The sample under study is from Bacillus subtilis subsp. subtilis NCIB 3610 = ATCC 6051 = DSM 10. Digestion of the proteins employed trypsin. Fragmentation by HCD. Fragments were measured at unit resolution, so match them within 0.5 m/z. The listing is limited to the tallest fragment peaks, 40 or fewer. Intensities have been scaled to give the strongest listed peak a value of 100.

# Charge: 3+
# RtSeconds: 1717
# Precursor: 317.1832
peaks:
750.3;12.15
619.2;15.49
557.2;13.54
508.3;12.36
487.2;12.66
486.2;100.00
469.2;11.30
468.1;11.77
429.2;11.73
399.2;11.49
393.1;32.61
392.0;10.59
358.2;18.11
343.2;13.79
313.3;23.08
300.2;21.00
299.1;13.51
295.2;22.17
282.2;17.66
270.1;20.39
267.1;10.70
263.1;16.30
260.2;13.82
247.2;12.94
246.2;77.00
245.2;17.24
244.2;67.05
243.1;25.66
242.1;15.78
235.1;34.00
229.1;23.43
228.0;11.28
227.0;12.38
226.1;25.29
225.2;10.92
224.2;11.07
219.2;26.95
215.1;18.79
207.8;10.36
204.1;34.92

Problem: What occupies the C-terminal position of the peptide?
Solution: Lysine (K).

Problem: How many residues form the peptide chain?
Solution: The peptide has 8 residues.

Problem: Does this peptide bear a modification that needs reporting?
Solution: No modifications to list.

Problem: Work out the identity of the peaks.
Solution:
y2: 246.2
y3: 393.1
y2-NH3: 229.1
b3: 313.3
b3-H2O: 295.2
b5: 557.2
y4: 508.3
y6: 750.3

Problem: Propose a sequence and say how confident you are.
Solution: {"AKLEDFVK": "high"}

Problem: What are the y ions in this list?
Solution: y2, y3, y4 and y6.